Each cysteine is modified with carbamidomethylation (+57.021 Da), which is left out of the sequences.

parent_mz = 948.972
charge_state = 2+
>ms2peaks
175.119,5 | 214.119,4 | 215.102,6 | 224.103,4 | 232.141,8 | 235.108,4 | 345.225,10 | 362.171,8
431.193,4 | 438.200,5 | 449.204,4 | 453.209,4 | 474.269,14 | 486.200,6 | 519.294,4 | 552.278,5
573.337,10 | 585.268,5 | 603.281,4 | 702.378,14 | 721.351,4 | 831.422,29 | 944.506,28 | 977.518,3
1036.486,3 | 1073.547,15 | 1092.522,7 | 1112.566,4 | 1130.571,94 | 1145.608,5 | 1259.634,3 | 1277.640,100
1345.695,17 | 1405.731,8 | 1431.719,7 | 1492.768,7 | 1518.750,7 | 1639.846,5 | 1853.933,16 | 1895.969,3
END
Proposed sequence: VDFSK[Carbamyl]FGEIEEVELGR
Conf.: high, 90%
PTMs: carbamylation on K5
Elemental formula: C84H129N21O29
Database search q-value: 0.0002
Observed mass: 1895.929 Da
Peaks accounted for: 175.12 = y1 | 215.10 = b2 | 232.14 = y2 | 235.11 = int. FS | 345.23 = y3 | 362.17 = b3 | 431.19 = b4-18 | 449.20 = b4 | 474.27 = y4 | 573.34 = y5 | 603.28 = b5-17 | 702.38 = y6 | 831.42 = y7 | 944.51 = y8 | 1073.55 = y9 | 1112.57 = y10-18 | 1130.57 = y10 | 1259.63 = y11-18 | 1277.64 = y11 | 1431.72 = y12-17 | 1518.75 = y13-17

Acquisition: Sample organism: Enterobacter cloacae. Protein digestion was performed with trypsin. Spectra were acquired on Q Exactive Plus. Note that fragments of known charge are reported as if singly charged.